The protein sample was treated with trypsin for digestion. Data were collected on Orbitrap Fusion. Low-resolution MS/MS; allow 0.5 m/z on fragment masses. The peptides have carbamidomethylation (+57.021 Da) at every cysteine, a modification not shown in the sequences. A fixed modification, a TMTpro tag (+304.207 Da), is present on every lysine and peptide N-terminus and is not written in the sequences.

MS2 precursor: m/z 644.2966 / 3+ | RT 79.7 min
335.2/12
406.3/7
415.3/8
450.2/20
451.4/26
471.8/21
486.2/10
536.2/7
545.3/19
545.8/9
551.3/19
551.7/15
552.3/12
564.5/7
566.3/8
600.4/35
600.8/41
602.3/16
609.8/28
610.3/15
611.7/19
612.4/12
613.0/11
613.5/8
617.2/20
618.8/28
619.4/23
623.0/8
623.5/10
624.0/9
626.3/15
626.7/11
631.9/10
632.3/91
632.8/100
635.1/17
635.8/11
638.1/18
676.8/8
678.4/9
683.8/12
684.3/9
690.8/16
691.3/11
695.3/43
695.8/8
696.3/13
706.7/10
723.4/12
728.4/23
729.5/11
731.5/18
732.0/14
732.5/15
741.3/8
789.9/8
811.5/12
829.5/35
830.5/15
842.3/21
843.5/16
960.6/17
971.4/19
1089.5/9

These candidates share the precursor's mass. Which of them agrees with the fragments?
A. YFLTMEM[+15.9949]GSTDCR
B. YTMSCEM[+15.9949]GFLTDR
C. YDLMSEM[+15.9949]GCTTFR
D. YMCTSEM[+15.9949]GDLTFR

Candidate A: YFLTMEM[+15.9949]GSTDCR.

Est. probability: 0.99
Annotated peaks:
335.2: y2
415.3: b4^2+
450.2: y3
486.2: y8^2+
536.2: b6-H2O^2+
545.3: b6^2+
551.3: y4
551.7: y9^2+
602.3: y10^2+
609.8: b7-H2O^2+
618.8: b7^2+
690.8: b9^2+
695.3: y6
728.4: b3
729.5: b3 isotope
741.3: b10^2+
789.9: b11-H2O^2+
811.5: b4-H2O
829.5: b4
830.5: b4 isotope
842.3: y7
960.6: b5
971.4: y8
1089.5: b6